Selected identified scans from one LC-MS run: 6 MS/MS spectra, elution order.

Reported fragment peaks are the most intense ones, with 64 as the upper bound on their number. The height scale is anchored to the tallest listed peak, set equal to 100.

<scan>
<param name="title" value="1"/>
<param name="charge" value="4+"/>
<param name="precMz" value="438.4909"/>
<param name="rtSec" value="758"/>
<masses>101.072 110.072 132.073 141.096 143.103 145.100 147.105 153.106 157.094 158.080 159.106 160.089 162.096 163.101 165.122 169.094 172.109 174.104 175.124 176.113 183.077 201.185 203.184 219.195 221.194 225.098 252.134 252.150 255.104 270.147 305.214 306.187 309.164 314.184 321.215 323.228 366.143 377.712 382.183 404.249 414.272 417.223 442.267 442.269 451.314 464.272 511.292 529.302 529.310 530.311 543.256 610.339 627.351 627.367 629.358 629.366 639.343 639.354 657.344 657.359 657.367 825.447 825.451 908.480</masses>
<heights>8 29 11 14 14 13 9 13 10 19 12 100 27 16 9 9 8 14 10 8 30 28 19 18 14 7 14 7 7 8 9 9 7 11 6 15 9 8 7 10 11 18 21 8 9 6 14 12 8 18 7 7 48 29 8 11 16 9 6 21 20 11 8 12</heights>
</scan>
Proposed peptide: (+304.21)-HSQPATPTPLQNR (very high)
Molecular formula: C68[13C]7H123N24[15N]O23 | Calculated mass: 1749.9429 Da | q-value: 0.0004 | Source protein: PDZ and LIM domain protein 7 (Pdlim7, Q3TJD7) | Species: Mus musculus | Residues whose order the peaks leave open: T6-T8, Q11-R13
Explained peaks: immonium Q 101.072, immonium H 110.072, cleaved tag 305.214, y5++ 314.184, b4++ 377.712, a1 414.272, y3 417.223, b1 442.269, b2-H2O 511.292, b2 529.302, y4 530.311, y5-NH3 610.339, y5 627.351, a3 629.366, b3-H2O 639.354, b3 657.359, b5 825.451, b6-H2O 908.480

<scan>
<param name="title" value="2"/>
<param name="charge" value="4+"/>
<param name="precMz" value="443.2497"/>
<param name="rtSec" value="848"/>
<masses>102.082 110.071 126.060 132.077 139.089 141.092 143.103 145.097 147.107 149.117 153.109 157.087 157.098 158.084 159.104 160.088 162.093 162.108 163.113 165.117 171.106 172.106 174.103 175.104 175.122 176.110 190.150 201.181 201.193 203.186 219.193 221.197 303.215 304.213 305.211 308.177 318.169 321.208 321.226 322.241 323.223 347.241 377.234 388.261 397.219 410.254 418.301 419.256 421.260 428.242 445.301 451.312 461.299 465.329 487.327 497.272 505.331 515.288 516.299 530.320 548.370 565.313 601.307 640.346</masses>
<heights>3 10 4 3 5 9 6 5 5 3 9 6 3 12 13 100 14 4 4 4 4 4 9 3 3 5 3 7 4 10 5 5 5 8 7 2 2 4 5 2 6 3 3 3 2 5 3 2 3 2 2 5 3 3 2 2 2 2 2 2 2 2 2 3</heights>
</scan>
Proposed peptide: (+304.21)-LSETTDPDK(+304.21)R (high)
Molecular formula: C61[13C]14H128N20[15N]2O26 | Calculated mass: 1768.9781 Da | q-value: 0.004 | Source protein: Cysteine--tRNA ligase, cytoplasmic (Cars1, Q9ER72) | Species: Mus musculus | Residues whose order the peaks leave open: E3-D6, P7-D8
Explained peaks: y1 175.122, y2++ 304.213, cleaved tag 305.211, y4++ 410.254, b1 418.301, b2-H2O 487.327, b2 505.331

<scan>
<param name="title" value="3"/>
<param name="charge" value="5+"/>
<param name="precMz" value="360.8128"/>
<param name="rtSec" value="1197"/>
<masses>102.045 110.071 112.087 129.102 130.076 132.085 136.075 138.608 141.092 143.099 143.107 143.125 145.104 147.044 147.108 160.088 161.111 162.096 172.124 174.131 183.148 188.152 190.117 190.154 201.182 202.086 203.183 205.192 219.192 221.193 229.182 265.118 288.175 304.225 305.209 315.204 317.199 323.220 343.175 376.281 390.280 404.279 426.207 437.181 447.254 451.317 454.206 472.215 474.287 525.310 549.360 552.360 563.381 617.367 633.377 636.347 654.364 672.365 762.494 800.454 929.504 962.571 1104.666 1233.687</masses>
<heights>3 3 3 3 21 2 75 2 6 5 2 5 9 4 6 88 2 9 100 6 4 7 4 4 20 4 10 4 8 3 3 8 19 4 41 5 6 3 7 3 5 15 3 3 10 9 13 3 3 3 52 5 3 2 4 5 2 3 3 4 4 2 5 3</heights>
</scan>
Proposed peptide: (+304.21)-VYEGERPLTK(+304.21) (very high)
Molecular formula: C67[13C]14H134N20[15N]2O23 | Calculated mass: 1799.0403 Da | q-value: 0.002 | Source protein: Endoplasmic reticulum chaperone BiP (Hspa5, P20029) | Species: Mus musculus | Residues whose order the peaks leave open: G4-R6, P7-L8
Explained peaks: immonium R-NH3 112.087, immonium Y 136.075, cleaved tag 305.209, a1 376.281, b1 404.279, y1 451.317, y2 552.360, y8++ 617.367, y4 762.494, y7 1104.666, y8 1233.687

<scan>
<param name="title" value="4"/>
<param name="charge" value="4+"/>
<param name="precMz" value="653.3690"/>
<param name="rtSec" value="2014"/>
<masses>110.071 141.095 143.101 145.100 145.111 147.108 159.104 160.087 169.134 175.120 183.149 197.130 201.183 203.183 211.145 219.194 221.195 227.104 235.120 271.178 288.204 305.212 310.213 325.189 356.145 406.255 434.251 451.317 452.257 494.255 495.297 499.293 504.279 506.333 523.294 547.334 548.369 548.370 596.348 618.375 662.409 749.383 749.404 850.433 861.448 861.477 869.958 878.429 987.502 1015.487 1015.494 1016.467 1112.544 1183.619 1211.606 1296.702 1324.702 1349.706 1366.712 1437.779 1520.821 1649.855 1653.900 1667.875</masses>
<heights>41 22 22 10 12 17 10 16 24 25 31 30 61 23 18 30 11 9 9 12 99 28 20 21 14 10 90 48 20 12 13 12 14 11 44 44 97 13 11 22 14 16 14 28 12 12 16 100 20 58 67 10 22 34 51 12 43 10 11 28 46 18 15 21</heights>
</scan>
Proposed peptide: (+304.21)-VAPEEHPM(+15.99)LLTEAPLNPK(+304.21) (high)
Molecular formula: C103[13C]14H192N28[15N]2O34S | Calculated mass: 2609.4348 Da | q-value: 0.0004 | Source protein: Actin, cytoplasmic 1 (Actb, Q3UBP6) | Species: Mus musculus | Residues whose order the peaks leave open: V1-M8, T11-E12, P14-L15
Explained peaks: immonium H 110.071, cleaved tag 305.212, y1 451.317, y2 548.370, y3 662.409, b13++ 869.958, a8 1183.619, b8 1211.606, a9 1296.702, b9 1324.702, b10 1437.779, b11-H2O 1520.821, b12-H2O 1649.855, b12 1667.875

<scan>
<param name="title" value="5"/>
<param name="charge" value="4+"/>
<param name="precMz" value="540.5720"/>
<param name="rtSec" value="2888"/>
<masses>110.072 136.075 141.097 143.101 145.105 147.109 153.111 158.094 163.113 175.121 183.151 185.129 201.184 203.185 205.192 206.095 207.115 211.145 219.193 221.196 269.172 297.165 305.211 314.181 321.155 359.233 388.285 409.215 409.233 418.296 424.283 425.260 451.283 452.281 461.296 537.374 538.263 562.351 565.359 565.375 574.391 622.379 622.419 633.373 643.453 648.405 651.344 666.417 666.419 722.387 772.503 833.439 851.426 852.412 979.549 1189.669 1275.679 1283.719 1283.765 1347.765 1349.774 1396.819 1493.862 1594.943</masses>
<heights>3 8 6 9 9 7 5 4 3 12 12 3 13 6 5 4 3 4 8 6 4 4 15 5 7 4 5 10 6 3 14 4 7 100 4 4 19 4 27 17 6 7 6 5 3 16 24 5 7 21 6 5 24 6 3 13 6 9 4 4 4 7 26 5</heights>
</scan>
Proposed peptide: (+304.21)-FITPLK(+304.21)EALEAYR (very high)
Molecular formula: C87[13C]14H163N23[15N]2O26 | Calculated mass: 2158.2611 Da | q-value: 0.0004 | Source protein: DNA polymerase epsilon subunit 3 (Pole3, Q9JKP7) | Species: Mus musculus | Residues whose order the peaks leave open: A11-Y12
Explained peaks: immonium Y 136.075, y1-NH3 158.094, y1 175.121, internal PL-CO 183.151, internal AL 185.129, internal PL 211.145, cleaved tag 305.211, y2-NH3 321.155, y3 409.215, a1 424.283, b1 452.281, a2 537.374, y4 538.263, internal K(+304.21)E 562.351, b2 565.359, y8-H2O++ 633.373, b3-H2O 648.405, y5 651.344, b3 666.417, y6 722.387, y7 851.426, y8 1283.719, y9 1396.819, y10 1493.862

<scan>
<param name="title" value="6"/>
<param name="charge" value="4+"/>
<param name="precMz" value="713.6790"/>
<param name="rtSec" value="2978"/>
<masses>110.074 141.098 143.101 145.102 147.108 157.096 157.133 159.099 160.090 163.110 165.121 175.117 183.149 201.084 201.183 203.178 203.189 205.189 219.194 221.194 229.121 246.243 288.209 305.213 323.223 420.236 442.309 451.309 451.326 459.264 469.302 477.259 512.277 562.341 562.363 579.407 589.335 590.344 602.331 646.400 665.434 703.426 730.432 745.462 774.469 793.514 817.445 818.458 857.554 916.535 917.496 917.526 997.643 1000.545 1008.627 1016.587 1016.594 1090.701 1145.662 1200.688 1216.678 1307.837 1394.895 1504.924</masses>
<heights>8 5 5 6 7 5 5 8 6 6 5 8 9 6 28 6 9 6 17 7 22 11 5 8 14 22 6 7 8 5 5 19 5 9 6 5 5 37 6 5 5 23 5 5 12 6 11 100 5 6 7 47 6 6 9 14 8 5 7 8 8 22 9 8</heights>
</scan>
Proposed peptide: (+304.21)-DGLLDVVEALQSPLVDK(+304.21)K(+304.21) (very high)
Molecular formula: C107[13C]21H219N30[15N]3O38 | Calculated mass: 2850.6834 Da | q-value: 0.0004 | Source protein: Acyl-coenzyme A thioesterase 2, mitochondrial (Acot2, Q9QYR9) | Species: Mus musculus | Residues whose order the peaks leave open: E8-A9, L10-Q11, P13-D16
Explained peaks: cleaved tag 305.213, b1 420.236, y2++ 442.309, y1 451.326, b2 477.259, a3 562.341, b3 590.344, b4 703.426, b5 818.458, b6 917.526, y13-H2O++ 1008.627, b7 1016.594, b9 1216.678, y6 1307.837, y7 1394.895, y8-H2O 1504.924

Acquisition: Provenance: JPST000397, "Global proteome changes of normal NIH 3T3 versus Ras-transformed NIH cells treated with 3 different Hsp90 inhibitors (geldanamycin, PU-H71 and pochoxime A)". organism=Mus musculus. Cell pellets after 24 h inhibitor or DMSO treatment; tryptic digestion, iTRAQ 8-plex labelling, peptide fractionation, LC-MS/MS on TripleTOF 5600, quantification with ProteinPilot. Sample conditions: material: cultured fibroblast cells; time: 24 h treatment; medium: DMEM with 10% fetal bovine serum; mixed in run: normal NIH-3T3 and Ras-transformed NIH-3T3 cells treated with vehicle (DMSO), geldanamycin, PU-H71 or pochoxime A. Digestion protease: trypsin. Which instrument? TripleTOF 5600.